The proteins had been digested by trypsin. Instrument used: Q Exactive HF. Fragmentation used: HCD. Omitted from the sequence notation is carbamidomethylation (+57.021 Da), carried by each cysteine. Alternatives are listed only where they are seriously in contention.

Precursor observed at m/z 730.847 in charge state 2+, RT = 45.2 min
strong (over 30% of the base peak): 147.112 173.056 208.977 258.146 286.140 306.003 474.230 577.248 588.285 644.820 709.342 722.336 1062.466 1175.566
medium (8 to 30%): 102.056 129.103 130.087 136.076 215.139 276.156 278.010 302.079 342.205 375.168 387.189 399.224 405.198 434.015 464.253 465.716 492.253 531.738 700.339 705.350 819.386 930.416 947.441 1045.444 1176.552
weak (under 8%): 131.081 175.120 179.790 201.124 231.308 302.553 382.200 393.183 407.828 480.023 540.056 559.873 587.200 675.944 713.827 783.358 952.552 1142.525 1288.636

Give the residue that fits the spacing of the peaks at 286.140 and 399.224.
The two peaks differ by 113.084; this matches leucine or isoleucine (L/I), residue mass 113.084.

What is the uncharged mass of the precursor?
M = (m/z − 1.00728) × 2 = 1459.679 Da.

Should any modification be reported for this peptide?
Yes, modified as follows: carbamylation on the N-terminus.

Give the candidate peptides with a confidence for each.
[Carbamyl]-ELLDQNKGDEEK (0.90)

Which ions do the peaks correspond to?
102.06	imm E
129.10	y1-18
130.09	y1-17
147.11	y1
173.06	b1
258.15	a2
276.16	y2
286.14	b2
342.21	int LLD
387.19	y3-18
399.22	b3
405.20	y3
465.72	y8-17^2+
474.23	y8^2+
531.74	y9^2+
577.25	y5
588.29	y10^2+
644.82	y11^2+
705.35	y6
722.34	prec-17^2+
819.39	y7
930.42	y8-17
947.44	y8
1045.44	y9-17
1062.47	y9
1175.57	y10
1288.64	y11

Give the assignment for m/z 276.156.
m/z 276.156 is y2: the last 2 residues (EK), charge 1+.

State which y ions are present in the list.
y1, y2, y3, y5, y6, y7, y8, y9, y10 and y11.

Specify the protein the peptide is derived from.
Protein SRC2 homolog (SRC2, O04023), residues 100 to 111 (shared; other genes: 1).